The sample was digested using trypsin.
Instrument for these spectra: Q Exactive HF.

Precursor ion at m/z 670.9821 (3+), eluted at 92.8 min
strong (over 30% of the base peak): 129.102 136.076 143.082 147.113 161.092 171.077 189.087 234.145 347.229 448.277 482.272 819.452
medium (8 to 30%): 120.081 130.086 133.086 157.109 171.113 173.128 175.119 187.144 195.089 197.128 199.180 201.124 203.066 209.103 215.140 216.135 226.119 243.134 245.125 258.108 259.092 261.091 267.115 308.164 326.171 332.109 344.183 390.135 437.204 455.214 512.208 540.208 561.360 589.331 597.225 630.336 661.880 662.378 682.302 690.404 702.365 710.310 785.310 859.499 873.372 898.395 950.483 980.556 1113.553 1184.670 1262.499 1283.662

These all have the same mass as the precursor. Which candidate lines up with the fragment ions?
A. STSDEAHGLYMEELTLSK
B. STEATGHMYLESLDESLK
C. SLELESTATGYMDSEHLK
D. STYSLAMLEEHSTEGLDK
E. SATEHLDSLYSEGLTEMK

STSDEAHGLYMEELTLSK, candidate A.

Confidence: high, 99%
Fragment annotation: 147.113 (y1 +K) | 234.145 (y2 +S) | 347.229 (y3 +L) | 448.277 (y4 +T) | 561.360 (y5 +L) | 690.404 (y6 +E) | 819.452 (y7 +E) | 950.483 (y8 +M) | 1113.553 (y9 +Y) | 1283.662 (y11 +GL) | 189.087 (b2 +ST) | 785.310 (b8) | 898.395 (b9 +L) | 129.102 (y1-H2O) | 130.086 (y1-NH3) | 216.135 (y2-H2O) | 171.077 (b2-H2O) | 258.108 (b3-H2O) | 161.092 (a2) | 171.113 (int. GL) | 173.128 (int. LS-CO) | 187.144 (int. LT-CO) | 195.089 (int. HG) | 197.128 (int. LT-H2O) | 201.124 (int. LS) | 203.066 (int. SD) | 209.103 (int. AH) | 215.140 (int. LT) | 243.134 (int. EL) | 259.092 (int. EE) | 261.091 (int. ME) | 326.171 (int. ELT-H2O) | 332.109 (int. SDE) | 344.183 (int. ELT) | 390.135 (int. MEE) | 136.076 (imm. Y)
Likely also present: RPLDTVAVGAVSR/2 at m/z 670.88, with 175.119 (y1) | 482.272 (b4) | 859.499 (y9) | 980.556 (b10) | 1184.670 (y12)